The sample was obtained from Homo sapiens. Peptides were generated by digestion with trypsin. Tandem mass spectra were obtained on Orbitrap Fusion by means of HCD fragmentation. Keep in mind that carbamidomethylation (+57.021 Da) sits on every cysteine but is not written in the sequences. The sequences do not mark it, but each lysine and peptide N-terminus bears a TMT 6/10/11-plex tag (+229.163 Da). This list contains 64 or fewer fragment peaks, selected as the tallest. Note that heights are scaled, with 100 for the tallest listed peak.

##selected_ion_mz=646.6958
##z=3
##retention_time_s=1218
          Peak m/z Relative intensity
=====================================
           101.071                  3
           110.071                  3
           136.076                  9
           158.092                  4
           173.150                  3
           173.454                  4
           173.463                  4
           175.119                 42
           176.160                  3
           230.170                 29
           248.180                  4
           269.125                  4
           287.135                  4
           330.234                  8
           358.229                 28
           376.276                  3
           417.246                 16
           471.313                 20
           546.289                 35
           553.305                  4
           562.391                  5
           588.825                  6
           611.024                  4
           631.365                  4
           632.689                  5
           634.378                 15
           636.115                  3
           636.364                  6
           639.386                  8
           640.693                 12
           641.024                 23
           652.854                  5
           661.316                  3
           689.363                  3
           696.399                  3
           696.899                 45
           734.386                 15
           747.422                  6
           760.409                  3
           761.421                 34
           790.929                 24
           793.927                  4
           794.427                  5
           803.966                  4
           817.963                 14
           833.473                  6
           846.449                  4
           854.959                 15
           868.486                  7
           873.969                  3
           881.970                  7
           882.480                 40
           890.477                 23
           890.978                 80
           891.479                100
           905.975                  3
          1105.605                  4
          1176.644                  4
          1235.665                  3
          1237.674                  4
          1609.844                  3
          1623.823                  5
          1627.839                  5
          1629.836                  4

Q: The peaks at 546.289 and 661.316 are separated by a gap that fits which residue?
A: The peaks are 115.027 apart, matching aspartate (D) with residue mass 115.027.

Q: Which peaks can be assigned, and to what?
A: 175.119 y1 +R, 417.246 y3 +LE, 546.289 y4 +E, 661.316 y5 +D, 1105.605 y7 +SK, 553.305 y7^2, 1176.644 y8 +A, 588.825 y8^2, 652.854 y9^2 +Q, 734.386 y10^2 +Y, 790.929 y11^2 +L, 358.229 b1 +Q, 471.313 b2 +L, 634.378 b3 +Y, 833.473 b5 +QA, 639.386 b7^2 +SK, 696.899 b8^2 +D, 761.421 b9^2 +E, 817.963 b10^2 +L, 882.480 b11^2 +E, 158.092 y1-NH3, 287.135 y2-NH3, 873.969 b11-NH3^2, 330.234 a1, 640.693 prec-H2O^3, 641.024 prec-NH3^3, 631.365 int ASKD, 689.363 int SKDE, 101.071 imm Q, 136.076 imm Y, 230.170 cleaved tag

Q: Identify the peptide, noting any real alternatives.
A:
- QLYQASKDELER - confident

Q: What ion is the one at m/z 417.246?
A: Ion y3 is the peak at m/z 417.246: the last 3 residues (LER), charge 1+.

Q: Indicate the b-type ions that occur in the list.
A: b1, b2, b3, b5, b7, b8, b9, b10 and b11.

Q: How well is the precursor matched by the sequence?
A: The calculated m/z comes out at 646.6947, for an error of +1.6 ppm.

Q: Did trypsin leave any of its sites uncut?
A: Missed cleavages: 1; C-terminal to K7.